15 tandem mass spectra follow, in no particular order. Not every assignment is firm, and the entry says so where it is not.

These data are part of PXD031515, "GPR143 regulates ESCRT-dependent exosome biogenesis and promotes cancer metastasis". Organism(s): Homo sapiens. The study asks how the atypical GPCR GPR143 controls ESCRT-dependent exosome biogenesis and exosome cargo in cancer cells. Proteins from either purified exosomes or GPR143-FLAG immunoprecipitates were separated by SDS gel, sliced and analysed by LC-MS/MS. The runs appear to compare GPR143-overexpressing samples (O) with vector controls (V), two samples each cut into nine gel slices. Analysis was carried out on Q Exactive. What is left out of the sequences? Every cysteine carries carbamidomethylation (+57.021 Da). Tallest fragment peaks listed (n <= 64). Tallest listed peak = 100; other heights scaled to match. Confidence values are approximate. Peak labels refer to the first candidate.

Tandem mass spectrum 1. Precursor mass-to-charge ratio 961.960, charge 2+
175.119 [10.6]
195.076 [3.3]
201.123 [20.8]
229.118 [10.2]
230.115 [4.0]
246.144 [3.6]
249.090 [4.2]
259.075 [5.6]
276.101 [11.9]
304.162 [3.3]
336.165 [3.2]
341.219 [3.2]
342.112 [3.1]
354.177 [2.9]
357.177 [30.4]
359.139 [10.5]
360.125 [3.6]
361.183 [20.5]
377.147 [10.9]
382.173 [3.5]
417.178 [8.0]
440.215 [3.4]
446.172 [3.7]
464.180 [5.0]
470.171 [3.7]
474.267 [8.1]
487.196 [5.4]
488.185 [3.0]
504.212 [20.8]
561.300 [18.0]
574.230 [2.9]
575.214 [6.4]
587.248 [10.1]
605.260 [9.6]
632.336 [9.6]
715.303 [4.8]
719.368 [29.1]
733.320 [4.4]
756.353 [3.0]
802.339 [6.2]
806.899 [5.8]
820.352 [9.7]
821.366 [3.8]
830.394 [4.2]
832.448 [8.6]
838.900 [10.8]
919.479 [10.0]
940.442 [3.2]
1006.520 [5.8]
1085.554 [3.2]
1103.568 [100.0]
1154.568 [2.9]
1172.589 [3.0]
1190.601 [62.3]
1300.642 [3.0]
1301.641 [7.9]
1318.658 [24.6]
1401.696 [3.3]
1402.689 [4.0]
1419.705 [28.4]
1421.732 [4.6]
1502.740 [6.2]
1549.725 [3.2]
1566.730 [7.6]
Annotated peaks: no ion series assigned
Matches: no reliable match

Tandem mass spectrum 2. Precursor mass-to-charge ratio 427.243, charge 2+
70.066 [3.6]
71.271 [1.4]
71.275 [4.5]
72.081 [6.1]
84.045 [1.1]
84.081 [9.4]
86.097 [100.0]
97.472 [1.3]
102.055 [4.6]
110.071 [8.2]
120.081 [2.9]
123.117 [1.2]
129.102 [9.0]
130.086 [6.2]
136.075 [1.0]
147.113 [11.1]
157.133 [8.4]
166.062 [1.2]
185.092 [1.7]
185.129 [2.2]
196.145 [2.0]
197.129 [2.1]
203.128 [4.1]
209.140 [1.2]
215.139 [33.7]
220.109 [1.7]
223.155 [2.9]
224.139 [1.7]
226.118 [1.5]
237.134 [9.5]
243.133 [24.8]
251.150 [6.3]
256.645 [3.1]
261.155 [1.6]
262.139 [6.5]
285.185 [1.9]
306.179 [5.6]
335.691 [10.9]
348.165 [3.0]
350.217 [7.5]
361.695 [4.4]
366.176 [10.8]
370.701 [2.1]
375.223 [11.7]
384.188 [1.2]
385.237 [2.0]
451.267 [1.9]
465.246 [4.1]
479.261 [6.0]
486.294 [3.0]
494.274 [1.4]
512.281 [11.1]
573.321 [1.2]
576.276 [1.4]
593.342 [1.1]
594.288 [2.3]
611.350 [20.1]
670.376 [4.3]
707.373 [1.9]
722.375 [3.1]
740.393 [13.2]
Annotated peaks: 147.113 = y1 | 262.139 = y2 | 375.223 = y3 | 512.281 = y4 | 256.645 = y4²⁺ | 611.350 = y5 | 306.179 = y5²⁺ | 243.133 = b2 | 479.261 = b4 | 707.373 = b6 | 129.102 = y1-H2O | 130.086 = y1-NH3 | 494.274 = y4-H2O | 593.342 = y5-H2O | 215.139 = a2 | 451.267 = a4 | 209.140 = int. VH-CO | 223.155 = int. HL-CO | 237.134 = int. VH | 251.150 = int. HL | 350.217 = int. VHL | 366.176 = int. HLD | 465.246 = int. VHLD | 72.081 = immonium V | 84.081 = immonium K-NH3 | 86.097 = immonium L/I | 110.071 = immonium H
Matches:
* (+42.01)-ISVHLDK, probability 0.95

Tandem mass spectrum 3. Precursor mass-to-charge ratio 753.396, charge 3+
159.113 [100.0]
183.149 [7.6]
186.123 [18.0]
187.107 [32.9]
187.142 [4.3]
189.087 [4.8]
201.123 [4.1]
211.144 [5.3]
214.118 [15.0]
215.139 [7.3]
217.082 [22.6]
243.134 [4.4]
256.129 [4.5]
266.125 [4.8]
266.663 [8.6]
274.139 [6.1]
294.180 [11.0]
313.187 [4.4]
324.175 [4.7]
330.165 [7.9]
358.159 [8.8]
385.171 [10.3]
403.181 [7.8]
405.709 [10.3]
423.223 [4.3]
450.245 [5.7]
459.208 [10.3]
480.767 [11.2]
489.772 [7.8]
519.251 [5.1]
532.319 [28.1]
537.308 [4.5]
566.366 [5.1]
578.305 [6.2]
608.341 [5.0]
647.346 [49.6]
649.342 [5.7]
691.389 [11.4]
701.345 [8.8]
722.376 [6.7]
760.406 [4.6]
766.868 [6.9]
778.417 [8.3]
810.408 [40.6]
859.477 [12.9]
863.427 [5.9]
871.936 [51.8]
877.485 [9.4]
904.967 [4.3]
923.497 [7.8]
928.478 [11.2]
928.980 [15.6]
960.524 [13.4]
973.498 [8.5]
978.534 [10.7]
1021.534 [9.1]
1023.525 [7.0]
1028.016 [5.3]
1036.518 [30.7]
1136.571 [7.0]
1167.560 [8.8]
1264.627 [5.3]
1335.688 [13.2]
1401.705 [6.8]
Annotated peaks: no ion series assigned
Matches: unassigned

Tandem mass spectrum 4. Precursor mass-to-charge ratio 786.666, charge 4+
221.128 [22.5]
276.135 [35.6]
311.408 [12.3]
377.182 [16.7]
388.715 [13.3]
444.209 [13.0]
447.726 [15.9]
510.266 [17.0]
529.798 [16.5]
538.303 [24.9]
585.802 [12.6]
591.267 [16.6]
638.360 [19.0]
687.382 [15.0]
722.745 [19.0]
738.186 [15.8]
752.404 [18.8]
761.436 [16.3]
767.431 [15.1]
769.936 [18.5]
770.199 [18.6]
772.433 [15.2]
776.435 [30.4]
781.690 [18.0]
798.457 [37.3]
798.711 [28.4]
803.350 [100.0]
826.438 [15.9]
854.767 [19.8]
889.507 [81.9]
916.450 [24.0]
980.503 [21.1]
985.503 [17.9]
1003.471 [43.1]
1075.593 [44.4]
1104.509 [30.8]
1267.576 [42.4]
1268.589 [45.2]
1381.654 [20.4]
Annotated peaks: no ion series assigned
Matches: unassigned

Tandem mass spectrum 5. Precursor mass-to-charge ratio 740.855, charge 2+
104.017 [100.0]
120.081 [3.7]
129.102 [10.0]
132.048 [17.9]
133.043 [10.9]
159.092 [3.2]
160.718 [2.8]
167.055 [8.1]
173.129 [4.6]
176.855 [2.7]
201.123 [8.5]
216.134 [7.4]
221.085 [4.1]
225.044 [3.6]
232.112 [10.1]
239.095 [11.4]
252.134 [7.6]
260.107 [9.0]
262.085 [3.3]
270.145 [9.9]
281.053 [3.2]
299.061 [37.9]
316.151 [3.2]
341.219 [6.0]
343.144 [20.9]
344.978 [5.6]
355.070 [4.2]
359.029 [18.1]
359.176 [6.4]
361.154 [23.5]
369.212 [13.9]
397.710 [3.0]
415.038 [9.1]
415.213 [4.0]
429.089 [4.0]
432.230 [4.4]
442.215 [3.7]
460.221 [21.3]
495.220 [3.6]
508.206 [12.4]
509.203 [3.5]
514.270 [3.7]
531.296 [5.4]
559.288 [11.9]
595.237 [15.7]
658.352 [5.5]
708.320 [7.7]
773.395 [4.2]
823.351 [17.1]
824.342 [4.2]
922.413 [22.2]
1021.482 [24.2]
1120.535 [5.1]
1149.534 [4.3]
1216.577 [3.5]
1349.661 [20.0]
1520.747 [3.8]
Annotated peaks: no ion series assigned
Matches: no peptide assigned

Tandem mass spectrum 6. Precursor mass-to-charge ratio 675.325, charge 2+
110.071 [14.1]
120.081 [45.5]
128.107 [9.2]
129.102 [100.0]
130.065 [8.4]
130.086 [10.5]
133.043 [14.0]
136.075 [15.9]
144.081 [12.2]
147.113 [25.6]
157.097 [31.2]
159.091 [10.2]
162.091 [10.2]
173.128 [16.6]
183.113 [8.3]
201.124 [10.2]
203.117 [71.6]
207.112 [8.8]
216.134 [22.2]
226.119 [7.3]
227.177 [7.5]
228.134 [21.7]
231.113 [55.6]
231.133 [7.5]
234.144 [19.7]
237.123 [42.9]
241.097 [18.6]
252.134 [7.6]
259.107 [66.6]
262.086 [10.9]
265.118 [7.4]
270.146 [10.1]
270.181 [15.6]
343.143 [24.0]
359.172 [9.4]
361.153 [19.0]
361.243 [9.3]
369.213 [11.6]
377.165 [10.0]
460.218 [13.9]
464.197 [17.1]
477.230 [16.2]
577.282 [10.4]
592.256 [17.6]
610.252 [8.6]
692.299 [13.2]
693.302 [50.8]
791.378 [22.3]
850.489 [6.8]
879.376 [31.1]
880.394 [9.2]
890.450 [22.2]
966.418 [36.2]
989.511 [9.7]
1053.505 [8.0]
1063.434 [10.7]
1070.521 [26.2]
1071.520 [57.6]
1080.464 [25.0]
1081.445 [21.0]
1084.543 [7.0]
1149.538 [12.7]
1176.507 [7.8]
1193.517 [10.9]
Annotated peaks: no ion series assigned
Matches: no confident match

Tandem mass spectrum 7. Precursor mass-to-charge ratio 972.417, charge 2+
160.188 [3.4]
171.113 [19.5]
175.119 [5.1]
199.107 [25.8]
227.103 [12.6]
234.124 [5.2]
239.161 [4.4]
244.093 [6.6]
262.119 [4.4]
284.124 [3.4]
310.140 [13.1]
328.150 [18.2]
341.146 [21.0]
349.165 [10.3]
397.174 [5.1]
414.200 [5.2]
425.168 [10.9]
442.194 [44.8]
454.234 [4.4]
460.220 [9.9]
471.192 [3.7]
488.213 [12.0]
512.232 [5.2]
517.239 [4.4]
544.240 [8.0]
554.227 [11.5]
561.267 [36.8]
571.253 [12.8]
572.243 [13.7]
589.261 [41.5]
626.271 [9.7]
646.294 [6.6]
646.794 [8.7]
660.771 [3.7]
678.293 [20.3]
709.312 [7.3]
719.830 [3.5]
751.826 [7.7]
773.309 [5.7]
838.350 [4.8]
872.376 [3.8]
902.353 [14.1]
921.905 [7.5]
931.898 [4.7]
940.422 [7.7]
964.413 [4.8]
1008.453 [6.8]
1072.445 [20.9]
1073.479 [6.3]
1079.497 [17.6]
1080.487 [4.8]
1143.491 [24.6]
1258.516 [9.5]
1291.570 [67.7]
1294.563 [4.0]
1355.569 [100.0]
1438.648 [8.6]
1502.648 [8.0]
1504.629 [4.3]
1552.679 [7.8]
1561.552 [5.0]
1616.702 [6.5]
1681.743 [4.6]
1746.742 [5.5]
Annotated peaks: no ion series assigned
Matches: no peptide assigned

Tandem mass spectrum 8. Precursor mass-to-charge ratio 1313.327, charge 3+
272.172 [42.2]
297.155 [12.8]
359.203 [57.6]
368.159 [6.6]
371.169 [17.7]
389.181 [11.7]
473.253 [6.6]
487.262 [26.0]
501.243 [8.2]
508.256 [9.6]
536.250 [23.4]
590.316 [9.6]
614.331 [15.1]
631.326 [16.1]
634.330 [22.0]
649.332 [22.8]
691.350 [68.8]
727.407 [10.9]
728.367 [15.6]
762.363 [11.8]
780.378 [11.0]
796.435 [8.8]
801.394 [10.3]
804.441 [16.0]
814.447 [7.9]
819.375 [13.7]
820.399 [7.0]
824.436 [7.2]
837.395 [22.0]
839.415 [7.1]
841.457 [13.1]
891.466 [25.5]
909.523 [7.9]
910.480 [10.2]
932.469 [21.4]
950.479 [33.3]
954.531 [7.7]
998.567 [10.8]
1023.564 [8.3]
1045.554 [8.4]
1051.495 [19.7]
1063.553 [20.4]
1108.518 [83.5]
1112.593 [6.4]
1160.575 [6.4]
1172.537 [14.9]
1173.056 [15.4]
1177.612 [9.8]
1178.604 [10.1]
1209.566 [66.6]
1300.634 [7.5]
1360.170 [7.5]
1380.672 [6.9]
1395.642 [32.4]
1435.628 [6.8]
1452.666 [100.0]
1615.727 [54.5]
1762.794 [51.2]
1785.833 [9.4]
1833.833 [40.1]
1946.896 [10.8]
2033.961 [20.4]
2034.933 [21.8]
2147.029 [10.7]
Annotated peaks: 272.172 = y2 | 359.203 = y3 | 487.262 = y4 | 634.330 = y5 | 691.350 = y6 | 804.441 = y7 | 891.466 = y8 | 1051.495 = y9 | 1108.518 = y10 | 1209.566 = y11 | 1395.642 = y12 | 1452.666 = y13 | 1615.727 = y14 | 1762.794 = y15 | 1833.833 = y16 | 2033.961 = y18 | 2147.029 = y19 | 1380.672 = y25²⁺ | 389.181 = b3 | 536.250 = b4 | 649.332 = b5 | 780.378 = b6 | 837.395 = b7 | 950.479 = b8 | 1063.553 = b9 | 1177.612 = b10 | 1435.628 = y13-NH3 | 371.169 = b3-H2O | 631.326 = b5-H2O | 762.363 = b6-H2O | 932.469 = b8-H2O | 1045.554 = b9-H2O | 1160.575 = b10-NH3 | 508.256 = a4 | 297.155 = int. PAQ | 368.159 = int. FYG | 501.243 = int. PAQGF | 614.331 = int. PAQGFL | 1178.604 = b10+i | 2034.933 = y18+i
Matches:
* TTWFIMGILNPAQGFLLSLAFYGWTGCSLGFQSPR as its M+1 isotope, probability 0.99

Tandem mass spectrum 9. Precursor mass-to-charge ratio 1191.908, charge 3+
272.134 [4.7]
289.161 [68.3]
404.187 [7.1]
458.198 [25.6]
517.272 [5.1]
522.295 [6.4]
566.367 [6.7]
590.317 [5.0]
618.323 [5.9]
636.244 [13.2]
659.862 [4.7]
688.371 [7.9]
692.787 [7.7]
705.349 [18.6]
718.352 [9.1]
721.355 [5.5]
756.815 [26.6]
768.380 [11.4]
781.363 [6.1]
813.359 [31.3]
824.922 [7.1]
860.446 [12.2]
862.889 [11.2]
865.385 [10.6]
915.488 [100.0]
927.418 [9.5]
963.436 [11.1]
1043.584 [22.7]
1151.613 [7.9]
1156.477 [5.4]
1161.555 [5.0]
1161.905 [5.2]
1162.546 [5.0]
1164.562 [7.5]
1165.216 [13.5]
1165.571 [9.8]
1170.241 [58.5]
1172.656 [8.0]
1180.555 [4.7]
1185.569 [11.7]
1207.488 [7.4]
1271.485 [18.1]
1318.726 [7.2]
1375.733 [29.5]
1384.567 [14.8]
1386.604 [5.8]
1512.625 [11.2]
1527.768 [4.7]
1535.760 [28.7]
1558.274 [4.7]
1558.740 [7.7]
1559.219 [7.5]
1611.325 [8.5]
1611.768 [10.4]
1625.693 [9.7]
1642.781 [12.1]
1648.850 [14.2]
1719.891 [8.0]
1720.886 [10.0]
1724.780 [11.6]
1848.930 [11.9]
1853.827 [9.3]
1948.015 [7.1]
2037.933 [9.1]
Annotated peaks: 289.161 = y2 | 404.187 = y3 | 517.272 = y4 | 618.323 = y5 | 705.349 = y6 | 915.488 = y8 | 1043.584 = y9 | 522.295 = y9²⁺ | 1318.726 = y11 | 659.862 = y11²⁺ | 1375.733 = y12 | 688.371 = y12²⁺ | 1535.760 = y13 | 768.380 = y13²⁺ | 1648.850 = y14 | 824.922 = y14²⁺ | 1719.891 = y15 | 860.446 = y15²⁺ | 1848.930 = y16 | 1948.015 = y17 | 1151.613 = y20²⁺ | 1558.274 = y26²⁺ | 458.198 = b4 | 718.352 = b6 | 865.385 = b7 | 1271.485 = b10 | 636.244 = b10²⁺ | 1384.567 = b11 | 692.787 = b11²⁺ | 1512.625 = b12 | 756.815 = b12²⁺ | 1625.693 = b13 | 813.359 = b13²⁺ | 1724.780 = b14 | 862.889 = b14²⁺ | 1853.827 = b15 | 927.418 = b15²⁺ | 2037.933 = b17 | 1642.781 = b28²⁺ | 272.134 = y2-NH3 | 1207.488 = b10-CH4SO | 1170.241 = p-CH4SO³⁺ | 1185.569 = p-H2O³⁺ | 1720.886 = y15+i
Matches:
* RGEDLFM(+15.99)CMDIQLVEALCGFQKPISTLDNR as its M+1 isotope, probability 0.90
* RGEDLFMCM(+15.99)DIQLVEALCGFQKPISTLDNR as its M+1 isotope, probability 0.05

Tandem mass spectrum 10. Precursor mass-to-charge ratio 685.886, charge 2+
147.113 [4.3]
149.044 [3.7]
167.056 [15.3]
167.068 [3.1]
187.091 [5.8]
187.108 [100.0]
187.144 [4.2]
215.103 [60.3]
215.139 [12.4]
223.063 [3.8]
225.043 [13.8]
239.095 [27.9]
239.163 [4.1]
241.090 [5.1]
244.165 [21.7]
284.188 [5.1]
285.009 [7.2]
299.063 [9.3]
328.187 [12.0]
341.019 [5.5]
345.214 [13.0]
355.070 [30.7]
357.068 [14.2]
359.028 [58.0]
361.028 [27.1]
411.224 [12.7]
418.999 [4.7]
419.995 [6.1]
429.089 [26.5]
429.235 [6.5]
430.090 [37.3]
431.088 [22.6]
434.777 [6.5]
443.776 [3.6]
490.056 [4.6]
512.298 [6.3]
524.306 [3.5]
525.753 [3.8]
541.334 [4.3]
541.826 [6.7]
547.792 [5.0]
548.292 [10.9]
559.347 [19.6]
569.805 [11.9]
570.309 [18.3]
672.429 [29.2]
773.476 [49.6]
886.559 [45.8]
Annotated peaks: no ion series assigned
Matches: not identified

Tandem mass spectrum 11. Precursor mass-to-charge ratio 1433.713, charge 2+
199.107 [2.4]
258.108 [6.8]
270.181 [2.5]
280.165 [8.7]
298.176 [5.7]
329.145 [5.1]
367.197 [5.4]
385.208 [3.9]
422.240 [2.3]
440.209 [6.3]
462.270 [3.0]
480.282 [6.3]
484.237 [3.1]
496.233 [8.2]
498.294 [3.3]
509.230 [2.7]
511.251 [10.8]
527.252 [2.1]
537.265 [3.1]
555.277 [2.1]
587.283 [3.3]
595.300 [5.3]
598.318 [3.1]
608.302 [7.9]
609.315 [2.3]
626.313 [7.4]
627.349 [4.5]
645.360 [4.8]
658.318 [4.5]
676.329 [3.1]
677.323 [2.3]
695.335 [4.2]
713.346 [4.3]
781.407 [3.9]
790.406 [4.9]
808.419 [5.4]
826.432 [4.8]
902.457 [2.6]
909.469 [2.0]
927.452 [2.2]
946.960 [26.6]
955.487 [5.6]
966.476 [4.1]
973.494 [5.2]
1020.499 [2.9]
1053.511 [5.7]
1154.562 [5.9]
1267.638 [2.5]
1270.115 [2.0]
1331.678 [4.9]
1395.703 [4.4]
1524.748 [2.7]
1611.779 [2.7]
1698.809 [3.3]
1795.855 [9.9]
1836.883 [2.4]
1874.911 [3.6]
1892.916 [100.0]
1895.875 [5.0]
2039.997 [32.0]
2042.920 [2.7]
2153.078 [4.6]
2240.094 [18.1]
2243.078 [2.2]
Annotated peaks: no ion series assigned
Matches: no confident match

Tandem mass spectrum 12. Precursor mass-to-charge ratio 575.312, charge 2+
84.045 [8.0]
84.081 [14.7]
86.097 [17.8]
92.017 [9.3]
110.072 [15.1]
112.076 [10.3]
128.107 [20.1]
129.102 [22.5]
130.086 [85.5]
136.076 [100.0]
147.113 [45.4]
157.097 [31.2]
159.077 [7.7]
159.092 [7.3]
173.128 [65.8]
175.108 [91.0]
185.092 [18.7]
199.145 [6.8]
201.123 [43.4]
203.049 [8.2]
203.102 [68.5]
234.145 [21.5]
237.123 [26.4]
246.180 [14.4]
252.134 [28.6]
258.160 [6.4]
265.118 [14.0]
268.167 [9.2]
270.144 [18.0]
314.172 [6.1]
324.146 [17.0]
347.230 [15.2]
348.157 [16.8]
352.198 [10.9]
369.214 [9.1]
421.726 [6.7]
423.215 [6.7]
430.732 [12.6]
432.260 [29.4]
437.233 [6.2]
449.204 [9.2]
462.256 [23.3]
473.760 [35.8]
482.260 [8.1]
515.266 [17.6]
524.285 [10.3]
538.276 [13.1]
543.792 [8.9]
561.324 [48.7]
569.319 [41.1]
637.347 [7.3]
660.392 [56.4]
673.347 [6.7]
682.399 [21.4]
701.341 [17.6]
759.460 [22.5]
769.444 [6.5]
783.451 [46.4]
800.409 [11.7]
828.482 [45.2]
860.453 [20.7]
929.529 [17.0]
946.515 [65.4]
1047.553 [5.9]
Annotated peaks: no ion series assigned
Matches: not identified

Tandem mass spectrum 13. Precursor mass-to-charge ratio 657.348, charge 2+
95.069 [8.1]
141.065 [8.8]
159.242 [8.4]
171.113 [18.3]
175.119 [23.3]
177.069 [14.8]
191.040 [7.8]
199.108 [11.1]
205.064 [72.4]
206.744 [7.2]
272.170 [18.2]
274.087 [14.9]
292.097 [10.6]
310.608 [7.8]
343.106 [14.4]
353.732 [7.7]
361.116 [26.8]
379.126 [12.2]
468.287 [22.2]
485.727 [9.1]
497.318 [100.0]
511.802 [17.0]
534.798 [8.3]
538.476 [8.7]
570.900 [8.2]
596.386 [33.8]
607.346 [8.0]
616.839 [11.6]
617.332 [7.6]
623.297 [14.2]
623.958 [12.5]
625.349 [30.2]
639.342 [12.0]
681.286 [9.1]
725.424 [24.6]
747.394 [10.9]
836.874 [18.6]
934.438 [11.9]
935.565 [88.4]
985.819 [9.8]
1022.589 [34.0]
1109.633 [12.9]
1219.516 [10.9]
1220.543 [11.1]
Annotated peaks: 175.119 = y1 | 272.170 = y2 | 497.318 = y4 | 596.386 = y5 | 725.424 = y6 | 935.565 = y8 | 468.287 = y8²⁺ | 1022.589 = y9 | 511.802 = y9²⁺ | 1109.633 = y10 | 205.064 = b2 | 292.097 = b3 | 379.126 = b4 | 141.065 = b2-CH4SO | 274.087 = b3-H2O | 361.116 = b4-H2O | 177.069 = a2 | 625.349 = p-CH4SO²⁺
Matches:
* M(+15.99)GSSPLEVPKPR, probability 0.99

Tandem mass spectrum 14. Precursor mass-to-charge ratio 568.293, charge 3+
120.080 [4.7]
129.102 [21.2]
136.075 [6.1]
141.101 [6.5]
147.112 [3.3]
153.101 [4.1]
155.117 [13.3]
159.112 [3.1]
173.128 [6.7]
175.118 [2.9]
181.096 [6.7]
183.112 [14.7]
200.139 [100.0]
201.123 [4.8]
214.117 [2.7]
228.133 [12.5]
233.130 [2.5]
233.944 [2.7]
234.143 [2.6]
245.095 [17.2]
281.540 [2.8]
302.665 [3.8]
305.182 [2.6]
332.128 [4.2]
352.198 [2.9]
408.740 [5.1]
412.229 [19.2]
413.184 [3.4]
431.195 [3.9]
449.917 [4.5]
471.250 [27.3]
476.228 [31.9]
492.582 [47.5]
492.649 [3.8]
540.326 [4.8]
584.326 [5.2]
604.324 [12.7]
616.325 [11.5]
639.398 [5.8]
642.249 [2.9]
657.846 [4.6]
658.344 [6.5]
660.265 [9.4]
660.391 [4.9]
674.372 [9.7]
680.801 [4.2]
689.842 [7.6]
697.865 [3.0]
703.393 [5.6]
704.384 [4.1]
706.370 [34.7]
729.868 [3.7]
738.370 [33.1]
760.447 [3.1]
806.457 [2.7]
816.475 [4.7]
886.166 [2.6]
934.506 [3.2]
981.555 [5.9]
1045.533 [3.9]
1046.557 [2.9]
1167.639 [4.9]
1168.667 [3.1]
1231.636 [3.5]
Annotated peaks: 175.118 = y1 | 476.228 = y4 | 604.324 = y5 | 302.665 = y5²⁺ | 703.393 = y6 | 352.198 = y6²⁺ | 816.475 = y7 | 408.740 = y7²⁺ | 1045.533 = y9 | 1231.636 = y11 | 616.325 = y11²⁺ | 689.842 = y12²⁺ | 738.370 = y13²⁺ | 492.582 = y13³⁺ | 228.133 = b2 | 412.229 = y4-CH4SO | 540.326 = y5-CH4SO | 639.398 = y6-CH4SO | 981.555 = y9-CH4SO | 1167.639 = y11-CH4SO | 584.326 = y11-CH4SO²⁺ | 657.846 = y12-CH4SO²⁺ | 706.370 = y13-CH4SO²⁺ | 200.139 = a2 | 214.117 = int. VN | 245.095 = int. PM(+15.99) | 332.128 = int. PM(+15.99)S | 431.195 = int. PM(+15.99)SV | 660.265 = int. PM(+15.99)SVND | 658.344 = y12-CH4SO²⁺+i
Matches:
* NIPM(+15.99)SVNDIVKPGM(+15.99)R, probability 0.99

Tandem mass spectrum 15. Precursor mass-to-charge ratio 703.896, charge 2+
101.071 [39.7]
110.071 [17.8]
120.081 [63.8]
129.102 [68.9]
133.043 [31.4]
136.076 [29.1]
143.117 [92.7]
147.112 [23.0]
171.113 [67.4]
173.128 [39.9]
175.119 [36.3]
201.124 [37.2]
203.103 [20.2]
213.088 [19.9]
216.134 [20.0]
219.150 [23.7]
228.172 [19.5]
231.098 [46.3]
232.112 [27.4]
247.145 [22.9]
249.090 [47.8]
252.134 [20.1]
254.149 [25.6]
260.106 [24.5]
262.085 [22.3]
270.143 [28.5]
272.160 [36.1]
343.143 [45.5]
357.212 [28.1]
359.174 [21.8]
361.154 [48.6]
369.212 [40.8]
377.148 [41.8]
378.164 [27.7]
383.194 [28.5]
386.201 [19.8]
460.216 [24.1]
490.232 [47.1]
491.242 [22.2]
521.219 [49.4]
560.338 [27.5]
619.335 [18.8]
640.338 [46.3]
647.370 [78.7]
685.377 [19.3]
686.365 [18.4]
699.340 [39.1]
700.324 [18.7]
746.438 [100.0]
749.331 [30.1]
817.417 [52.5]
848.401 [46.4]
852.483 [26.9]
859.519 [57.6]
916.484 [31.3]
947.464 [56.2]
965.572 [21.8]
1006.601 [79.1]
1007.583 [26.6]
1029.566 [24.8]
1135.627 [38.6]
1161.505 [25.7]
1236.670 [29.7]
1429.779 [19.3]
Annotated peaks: no ion series assigned
Matches: no peptide assigned